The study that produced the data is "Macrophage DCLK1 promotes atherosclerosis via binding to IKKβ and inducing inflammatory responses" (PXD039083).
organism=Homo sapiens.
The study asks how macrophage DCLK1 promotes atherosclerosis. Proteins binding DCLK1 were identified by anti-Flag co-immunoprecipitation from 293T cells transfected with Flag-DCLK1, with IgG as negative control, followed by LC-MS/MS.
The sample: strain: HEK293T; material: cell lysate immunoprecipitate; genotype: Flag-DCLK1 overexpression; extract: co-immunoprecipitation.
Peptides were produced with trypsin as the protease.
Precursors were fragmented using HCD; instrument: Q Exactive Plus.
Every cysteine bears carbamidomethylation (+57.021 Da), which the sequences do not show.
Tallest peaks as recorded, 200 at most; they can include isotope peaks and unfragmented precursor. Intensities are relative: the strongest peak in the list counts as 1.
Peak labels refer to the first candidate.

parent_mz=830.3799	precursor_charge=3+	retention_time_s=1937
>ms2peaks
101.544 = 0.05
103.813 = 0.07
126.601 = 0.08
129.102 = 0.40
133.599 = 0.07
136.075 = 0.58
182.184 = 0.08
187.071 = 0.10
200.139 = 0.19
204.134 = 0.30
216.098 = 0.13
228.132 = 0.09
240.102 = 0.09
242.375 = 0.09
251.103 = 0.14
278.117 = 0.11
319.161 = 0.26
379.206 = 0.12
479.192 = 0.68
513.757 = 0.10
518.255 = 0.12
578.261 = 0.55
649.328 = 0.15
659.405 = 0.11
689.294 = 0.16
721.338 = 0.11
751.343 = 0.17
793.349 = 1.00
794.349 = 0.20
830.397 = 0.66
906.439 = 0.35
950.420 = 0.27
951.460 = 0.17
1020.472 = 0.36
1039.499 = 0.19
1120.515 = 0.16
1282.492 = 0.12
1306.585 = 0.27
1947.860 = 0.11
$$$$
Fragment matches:
- y7, 793.35
- y4, 479.19
- imm(Y), 136.08
- y5, 578.26
- y1-18, 129.10
- y9, 1020.47
- y8, 906.44
- y2, 204.13
- b10, 950.42
- b14, 1306.59
- y3, 319.16
- y7 isotope, 794.35
- b2, 200.14
- y6-17, 689.29
- b12, 1120.52
- b7, 649.33
- internal SQ, 216.10
- internal GE, 187.07
- y4^2, 240.10
- internal NL, 228.13
Candidate: AKTGGAYGEDLGADYNLSQVCDGK
Est. probability: 99%
Not ruled out: n/a
Chemical formula: C104H161N29O40S
Theoretical neutral mass: 2488.1176 Da
Cleavages seen: 12 of 23
Protein: Fatty acid synthase (FASN, P49327)
Protein positions: 2448-2471
Species: Homo sapiens
Measured neutral mass: 2488.118 Da